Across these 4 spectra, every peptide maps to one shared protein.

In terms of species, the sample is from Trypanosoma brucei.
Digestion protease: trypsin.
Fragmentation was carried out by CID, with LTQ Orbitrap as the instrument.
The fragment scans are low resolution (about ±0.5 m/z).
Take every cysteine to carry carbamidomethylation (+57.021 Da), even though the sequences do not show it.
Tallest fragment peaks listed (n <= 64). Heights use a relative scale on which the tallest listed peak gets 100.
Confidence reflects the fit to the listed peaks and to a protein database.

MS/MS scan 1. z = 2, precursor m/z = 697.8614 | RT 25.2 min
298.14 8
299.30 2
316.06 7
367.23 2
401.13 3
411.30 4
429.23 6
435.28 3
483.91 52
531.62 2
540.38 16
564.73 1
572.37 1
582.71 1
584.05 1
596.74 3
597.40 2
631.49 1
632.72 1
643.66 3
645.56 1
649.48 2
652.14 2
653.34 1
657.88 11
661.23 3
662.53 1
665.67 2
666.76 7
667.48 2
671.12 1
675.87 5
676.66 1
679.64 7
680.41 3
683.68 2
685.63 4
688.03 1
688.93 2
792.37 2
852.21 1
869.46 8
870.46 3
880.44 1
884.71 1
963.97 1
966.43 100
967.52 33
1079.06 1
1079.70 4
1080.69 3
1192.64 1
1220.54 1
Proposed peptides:
  TTILPPEAHMER: firm, 99%
Ion assignments:
298.14  b3-H2O
316.06  b3
411.30  b4-H2O
429.23  b4
435.28  y3
483.91  y8++
540.38  y9++
596.74  y10++
869.46  y7
870.46  y7 13C
966.43  y8
967.52  y8 13C
1079.70  y9
1080.69  y9 13C

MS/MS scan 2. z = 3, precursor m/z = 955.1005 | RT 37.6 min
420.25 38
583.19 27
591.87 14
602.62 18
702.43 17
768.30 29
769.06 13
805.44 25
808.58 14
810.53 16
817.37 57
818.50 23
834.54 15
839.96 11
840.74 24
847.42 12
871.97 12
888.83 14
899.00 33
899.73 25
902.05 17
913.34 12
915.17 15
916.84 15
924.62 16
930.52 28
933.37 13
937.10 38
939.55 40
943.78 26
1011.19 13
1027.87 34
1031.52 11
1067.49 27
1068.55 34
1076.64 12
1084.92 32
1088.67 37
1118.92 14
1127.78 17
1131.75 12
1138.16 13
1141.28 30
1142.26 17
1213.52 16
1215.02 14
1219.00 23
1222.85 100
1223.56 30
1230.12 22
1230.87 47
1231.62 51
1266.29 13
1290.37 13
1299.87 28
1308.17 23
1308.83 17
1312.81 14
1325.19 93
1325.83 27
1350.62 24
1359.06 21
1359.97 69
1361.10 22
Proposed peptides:
  FCCDHGVVLMADEVYQENIYTATK: firm, 99%
Ion assignments:
420.25  y4
583.19  b4 or y5
768.30  b13++
808.58  b14-H2O++
810.53  y7
817.37  b14++
888.83  y15++
899.00  b15++
939.55  y8
1027.87  b17++
1067.49  y9
1084.92  b18++
1088.67  b9
1141.28  y20++ or b19++
1213.52  y10-NH3 or b20-H2O++
1222.85  b20++
1230.87  y10
1290.37  b11
1308.83  b22++
1359.06  b23++ or y23++

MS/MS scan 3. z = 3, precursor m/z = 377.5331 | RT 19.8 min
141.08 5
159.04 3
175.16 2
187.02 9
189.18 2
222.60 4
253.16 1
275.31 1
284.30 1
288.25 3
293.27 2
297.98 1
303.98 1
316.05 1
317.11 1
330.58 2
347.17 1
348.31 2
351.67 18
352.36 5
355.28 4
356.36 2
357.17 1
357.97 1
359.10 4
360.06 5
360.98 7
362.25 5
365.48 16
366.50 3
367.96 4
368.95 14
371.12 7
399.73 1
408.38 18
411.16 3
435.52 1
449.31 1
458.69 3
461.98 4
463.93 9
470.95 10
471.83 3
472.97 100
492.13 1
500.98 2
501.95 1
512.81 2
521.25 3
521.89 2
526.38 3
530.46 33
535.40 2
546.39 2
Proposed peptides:
  ADEIREEIR: firm, 99%
Ion assignments:
159.04  a2
187.02  b2
351.67  y5++
408.38  y6++
463.93  y7-H2O++
472.97  y7++
530.46  y8++
546.39  y4

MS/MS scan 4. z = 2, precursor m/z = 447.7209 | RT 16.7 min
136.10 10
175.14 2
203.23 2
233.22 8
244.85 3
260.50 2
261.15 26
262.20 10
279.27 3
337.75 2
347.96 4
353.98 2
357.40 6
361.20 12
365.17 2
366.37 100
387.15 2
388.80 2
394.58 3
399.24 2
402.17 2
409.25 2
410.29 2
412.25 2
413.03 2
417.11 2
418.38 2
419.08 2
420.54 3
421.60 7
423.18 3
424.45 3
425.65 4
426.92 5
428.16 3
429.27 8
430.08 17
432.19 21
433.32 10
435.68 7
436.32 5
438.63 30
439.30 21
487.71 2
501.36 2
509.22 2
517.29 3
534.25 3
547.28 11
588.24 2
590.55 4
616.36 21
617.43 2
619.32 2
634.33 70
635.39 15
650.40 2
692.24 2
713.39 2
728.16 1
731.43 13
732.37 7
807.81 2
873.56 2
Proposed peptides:
  YPSDAVSR: firm, 99%
Ion assignments:
175.14  y1
233.22  a2
261.15  b2
262.20  y2
361.20  y3
366.37  y7++
432.19  y4
438.63  prec-H2O++
534.25  b5
547.28  y5
616.36  y6-H2O
617.43  y6-H2O 13C
634.33  y6
635.39  y6 13C
713.39  y7-H2O
731.43  y7
732.37  y7 13C

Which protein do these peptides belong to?
Alanine aminotransferase, putative (TB927.1.3950, Q4GYI2).

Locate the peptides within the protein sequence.
ADEIREEIR (105-113), YPSDAVSR (167-174), FCCDHGVVLMADEVYQENIYTATK (328-351), TTILPPEAHMER (541-552).

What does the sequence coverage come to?
That is 53 of 569 residues, so 9%.